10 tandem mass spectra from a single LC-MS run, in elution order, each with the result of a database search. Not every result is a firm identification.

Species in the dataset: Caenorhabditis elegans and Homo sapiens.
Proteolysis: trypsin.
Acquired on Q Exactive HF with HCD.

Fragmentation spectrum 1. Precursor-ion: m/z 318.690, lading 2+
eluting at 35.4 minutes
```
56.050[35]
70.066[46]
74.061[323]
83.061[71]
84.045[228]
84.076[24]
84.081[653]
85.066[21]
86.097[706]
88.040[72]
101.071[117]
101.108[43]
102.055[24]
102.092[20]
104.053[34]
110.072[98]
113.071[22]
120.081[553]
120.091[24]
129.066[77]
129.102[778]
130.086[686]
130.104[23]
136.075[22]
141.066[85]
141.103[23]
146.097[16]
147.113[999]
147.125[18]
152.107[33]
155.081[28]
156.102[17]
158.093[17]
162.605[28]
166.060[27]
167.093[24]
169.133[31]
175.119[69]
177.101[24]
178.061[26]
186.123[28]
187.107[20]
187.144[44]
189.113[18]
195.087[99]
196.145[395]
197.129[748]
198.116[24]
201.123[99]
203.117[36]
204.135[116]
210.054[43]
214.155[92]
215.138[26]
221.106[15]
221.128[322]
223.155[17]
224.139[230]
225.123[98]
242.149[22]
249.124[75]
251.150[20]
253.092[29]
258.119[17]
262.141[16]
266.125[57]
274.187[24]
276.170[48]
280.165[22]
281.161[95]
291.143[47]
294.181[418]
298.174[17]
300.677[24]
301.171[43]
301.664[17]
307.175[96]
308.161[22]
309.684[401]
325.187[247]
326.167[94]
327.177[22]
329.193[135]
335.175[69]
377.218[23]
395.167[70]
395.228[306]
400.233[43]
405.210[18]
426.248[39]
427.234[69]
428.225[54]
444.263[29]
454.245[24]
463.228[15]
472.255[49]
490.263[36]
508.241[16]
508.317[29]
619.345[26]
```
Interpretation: no peptide assigned

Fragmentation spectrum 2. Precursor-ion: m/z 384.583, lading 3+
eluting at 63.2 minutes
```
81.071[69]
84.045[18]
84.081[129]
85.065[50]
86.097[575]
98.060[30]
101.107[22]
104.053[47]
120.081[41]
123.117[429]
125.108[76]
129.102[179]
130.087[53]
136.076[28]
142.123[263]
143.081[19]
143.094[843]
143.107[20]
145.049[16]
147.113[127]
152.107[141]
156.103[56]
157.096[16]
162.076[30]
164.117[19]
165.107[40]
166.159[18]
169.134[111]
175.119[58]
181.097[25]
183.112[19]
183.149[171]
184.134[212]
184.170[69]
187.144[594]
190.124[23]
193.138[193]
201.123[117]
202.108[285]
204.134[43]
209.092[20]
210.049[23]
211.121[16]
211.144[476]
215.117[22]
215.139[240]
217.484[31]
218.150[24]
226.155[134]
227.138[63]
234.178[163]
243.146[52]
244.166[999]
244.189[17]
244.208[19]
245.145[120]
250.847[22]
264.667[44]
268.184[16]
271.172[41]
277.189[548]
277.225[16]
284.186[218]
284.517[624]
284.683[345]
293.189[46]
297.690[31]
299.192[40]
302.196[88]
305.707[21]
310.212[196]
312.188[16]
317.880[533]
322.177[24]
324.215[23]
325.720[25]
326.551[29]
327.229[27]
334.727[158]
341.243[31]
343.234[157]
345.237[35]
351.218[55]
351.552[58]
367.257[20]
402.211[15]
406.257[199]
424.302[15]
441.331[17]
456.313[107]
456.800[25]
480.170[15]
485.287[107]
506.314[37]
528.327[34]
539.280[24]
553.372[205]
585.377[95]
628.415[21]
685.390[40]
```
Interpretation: no reliable match

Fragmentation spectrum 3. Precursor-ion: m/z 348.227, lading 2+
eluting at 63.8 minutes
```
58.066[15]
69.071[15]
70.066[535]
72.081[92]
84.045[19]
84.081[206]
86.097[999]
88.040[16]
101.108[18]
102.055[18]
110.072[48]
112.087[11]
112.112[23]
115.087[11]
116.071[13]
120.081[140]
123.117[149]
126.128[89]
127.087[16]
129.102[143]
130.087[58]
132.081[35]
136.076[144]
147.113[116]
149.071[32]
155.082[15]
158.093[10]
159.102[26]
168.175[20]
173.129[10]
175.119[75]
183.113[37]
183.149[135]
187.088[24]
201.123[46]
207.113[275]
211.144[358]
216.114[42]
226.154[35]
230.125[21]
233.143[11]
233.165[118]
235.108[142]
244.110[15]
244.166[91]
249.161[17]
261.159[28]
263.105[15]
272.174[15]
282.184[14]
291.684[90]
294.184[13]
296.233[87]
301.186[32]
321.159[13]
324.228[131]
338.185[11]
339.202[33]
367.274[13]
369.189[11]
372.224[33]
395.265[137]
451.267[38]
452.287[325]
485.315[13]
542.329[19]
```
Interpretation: IPLAPGK
Reliability: toss-up
Lower-ranked matches: none close
Fragment matches:
70.066,immonium P
84.081,immonium K-NH3
86.097,immonium L/I
101.108,immonium K
127.087,int(PG-CO)
129.102,y(1)-H2O
130.087,y(1)-NH3
147.113,y(1)
155.082,int(PG)
183.149,a(2)
211.144,b(2)
282.184,int(PLA)
291.684,y(6)^2
296.233,a(3)
301.186,y(3)
324.228,b(3)
339.202,int(LAPG)
372.224,y(4)
395.265,b(4)

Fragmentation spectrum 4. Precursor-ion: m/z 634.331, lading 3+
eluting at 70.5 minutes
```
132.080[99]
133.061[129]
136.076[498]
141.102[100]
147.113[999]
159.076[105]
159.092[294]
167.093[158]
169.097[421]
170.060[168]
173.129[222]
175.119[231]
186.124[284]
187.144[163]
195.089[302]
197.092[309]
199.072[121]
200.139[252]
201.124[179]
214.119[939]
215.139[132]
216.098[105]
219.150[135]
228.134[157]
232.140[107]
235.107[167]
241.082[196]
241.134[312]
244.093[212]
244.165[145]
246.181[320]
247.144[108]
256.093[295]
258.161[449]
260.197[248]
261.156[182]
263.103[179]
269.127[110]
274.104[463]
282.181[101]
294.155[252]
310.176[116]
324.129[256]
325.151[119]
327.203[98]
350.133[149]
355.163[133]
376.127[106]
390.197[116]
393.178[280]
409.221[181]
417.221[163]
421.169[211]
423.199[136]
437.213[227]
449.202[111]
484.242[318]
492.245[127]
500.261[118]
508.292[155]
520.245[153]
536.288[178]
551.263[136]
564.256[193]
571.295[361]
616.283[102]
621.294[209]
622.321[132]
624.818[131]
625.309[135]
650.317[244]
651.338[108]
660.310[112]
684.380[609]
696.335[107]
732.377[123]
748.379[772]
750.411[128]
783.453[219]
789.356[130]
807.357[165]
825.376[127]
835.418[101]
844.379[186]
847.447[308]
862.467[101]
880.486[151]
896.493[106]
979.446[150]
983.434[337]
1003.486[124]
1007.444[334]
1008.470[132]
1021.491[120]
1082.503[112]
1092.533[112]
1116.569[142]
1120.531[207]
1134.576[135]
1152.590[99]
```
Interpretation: no peptide assigned

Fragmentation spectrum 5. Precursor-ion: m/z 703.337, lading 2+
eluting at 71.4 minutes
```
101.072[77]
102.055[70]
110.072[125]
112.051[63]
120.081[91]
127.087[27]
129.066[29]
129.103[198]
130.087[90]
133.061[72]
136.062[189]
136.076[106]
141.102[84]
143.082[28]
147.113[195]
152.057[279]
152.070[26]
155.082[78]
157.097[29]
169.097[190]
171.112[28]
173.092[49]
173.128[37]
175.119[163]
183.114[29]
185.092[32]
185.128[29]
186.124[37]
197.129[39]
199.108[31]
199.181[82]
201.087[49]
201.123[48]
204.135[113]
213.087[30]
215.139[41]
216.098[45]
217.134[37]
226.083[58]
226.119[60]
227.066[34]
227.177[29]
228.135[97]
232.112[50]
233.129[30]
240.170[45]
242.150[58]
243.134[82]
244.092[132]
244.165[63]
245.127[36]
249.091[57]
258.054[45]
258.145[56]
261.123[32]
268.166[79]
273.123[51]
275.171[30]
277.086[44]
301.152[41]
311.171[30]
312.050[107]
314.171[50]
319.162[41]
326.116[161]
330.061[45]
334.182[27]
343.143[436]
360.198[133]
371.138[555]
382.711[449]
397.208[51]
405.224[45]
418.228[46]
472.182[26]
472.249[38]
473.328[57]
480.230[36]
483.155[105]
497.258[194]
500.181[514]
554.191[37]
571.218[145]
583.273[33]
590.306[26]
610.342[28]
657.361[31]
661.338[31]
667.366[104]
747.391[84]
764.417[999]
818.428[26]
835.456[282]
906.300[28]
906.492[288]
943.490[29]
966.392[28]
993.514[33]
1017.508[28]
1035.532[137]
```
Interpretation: unknown

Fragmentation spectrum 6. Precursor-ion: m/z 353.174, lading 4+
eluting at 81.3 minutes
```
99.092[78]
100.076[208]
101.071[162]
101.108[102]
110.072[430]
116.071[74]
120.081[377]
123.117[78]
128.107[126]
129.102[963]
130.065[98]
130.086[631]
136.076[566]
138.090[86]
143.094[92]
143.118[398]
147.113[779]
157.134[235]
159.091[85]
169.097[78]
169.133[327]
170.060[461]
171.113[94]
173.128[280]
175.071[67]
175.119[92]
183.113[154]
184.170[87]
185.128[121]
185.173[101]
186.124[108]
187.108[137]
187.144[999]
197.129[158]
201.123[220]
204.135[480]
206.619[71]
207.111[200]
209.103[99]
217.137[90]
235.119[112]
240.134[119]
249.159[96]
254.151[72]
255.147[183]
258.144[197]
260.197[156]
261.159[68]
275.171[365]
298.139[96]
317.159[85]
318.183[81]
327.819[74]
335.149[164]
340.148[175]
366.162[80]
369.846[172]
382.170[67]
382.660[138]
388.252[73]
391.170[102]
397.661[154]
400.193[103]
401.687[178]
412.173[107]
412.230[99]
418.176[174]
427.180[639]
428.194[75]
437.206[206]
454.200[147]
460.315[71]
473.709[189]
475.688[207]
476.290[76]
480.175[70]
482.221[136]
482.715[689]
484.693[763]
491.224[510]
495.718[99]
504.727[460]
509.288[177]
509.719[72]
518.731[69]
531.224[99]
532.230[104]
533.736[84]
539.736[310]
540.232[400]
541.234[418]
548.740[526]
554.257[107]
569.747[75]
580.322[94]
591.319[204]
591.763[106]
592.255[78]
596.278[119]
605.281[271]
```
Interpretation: no peptide assigned

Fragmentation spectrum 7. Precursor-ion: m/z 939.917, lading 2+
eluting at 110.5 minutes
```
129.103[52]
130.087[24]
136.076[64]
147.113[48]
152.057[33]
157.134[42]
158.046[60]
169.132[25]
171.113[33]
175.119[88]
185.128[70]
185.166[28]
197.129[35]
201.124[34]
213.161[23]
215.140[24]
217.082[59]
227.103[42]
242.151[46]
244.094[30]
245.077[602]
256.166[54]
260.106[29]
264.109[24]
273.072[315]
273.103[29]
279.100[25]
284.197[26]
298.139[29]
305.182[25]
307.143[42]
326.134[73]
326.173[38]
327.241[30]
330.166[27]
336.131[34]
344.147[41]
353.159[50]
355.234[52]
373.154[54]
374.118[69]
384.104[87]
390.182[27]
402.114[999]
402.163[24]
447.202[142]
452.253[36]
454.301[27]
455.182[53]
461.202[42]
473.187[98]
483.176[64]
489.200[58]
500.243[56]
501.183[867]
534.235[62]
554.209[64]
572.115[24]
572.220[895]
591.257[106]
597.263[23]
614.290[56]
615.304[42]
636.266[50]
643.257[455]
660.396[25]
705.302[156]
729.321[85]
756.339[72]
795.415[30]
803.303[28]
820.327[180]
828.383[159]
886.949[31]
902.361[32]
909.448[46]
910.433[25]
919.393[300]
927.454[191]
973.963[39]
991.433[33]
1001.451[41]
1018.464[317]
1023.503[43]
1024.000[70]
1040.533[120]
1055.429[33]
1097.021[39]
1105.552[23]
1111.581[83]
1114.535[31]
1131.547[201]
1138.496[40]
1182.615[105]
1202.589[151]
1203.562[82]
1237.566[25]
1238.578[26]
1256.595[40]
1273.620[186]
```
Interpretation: unassigned

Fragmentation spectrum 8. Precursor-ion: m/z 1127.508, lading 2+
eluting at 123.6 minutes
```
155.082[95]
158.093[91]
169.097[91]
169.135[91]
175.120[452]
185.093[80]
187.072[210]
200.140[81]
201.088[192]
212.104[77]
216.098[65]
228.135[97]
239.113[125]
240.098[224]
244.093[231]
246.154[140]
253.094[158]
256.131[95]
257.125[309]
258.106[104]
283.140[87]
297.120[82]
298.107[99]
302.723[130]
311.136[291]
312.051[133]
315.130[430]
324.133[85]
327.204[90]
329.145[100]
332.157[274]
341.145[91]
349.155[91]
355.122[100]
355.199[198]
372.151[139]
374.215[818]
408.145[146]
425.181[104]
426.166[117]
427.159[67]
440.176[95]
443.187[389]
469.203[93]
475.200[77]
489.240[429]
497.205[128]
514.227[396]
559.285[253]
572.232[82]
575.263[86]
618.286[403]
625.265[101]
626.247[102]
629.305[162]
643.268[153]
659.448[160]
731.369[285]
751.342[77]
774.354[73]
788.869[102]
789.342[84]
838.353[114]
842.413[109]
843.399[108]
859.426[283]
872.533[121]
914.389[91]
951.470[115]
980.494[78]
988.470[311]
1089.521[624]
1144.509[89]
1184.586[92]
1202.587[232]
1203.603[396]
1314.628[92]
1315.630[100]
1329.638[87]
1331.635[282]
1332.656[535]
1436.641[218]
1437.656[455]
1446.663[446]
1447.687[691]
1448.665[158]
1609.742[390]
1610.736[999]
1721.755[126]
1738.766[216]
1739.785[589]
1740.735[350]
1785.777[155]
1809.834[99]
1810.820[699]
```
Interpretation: no confident match

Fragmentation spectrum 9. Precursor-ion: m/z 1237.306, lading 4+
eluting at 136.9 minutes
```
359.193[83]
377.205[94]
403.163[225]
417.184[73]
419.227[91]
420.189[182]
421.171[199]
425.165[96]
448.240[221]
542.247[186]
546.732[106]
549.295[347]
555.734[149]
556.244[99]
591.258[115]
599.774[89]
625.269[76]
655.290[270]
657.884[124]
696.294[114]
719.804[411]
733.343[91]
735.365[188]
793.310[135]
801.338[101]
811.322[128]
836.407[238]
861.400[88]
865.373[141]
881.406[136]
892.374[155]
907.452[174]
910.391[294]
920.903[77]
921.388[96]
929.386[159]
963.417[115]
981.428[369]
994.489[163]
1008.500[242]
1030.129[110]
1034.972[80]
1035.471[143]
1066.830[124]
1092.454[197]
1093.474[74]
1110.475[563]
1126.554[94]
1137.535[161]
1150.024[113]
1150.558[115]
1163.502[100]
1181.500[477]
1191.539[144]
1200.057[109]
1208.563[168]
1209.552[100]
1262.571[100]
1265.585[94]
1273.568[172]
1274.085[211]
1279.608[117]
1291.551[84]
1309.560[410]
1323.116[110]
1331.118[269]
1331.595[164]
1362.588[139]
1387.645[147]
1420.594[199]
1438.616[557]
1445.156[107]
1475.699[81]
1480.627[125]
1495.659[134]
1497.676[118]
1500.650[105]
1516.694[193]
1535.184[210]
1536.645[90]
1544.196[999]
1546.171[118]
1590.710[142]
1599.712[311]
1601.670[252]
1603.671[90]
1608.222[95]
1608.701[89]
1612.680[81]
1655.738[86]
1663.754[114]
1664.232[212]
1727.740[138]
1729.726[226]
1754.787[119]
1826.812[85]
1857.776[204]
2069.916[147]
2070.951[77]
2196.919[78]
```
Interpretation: no confident match

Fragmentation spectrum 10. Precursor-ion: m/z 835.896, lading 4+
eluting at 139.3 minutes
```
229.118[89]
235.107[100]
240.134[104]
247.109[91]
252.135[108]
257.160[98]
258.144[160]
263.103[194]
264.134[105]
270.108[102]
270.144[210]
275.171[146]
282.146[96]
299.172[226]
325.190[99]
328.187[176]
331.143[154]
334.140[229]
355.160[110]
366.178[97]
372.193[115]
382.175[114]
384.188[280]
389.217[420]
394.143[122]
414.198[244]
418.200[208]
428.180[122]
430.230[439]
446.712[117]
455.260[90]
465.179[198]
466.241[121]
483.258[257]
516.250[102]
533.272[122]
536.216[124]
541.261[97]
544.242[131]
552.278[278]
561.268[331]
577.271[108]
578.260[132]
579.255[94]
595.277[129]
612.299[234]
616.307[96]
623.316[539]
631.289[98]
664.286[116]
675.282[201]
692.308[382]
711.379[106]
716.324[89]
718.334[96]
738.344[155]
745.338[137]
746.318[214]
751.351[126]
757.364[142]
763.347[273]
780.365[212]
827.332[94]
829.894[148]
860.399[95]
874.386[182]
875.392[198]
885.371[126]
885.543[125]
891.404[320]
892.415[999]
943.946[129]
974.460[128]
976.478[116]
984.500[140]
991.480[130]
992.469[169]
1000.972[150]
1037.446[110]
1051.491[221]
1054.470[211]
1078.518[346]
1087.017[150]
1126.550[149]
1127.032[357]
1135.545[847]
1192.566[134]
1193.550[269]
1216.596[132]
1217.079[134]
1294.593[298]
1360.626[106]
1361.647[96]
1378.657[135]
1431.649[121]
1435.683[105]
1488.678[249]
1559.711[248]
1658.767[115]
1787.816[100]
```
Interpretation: unknown